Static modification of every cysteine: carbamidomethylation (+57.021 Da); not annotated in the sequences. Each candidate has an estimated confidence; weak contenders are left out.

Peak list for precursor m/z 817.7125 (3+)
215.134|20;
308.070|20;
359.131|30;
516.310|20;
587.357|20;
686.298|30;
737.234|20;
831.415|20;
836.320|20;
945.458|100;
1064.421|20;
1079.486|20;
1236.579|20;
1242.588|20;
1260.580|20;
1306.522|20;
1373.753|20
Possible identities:
- ELAGWM(ox)CDVLDSINDEAVIER (prob. 0.90)
Modified residues: oxidation on M6 | Elemental formula: C103H163N27O38S2 | Theoretical neutral mass: 2450.1094 Da | Mass error: +2.6 ppm | Bonds covered: 3 of 20 | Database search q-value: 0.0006 | Protein match: Serine hydroxymethyltransferase (glyA, Q8XA55) | Species: Escherichia coli
Matched peaks:
516.310 → y4
831.415 → y7
945.458 → y8
1242.588 → y11-H2O
686.298 → b6-H2O
308.070 → int. M(ox)C

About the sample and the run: The material is from Escherichia coli. Recorded for this sample: extract: phosphopeptide enrichment. The sample was digested using trypsin. The mass spectrometer used for acquisition was TripleTOF 5600.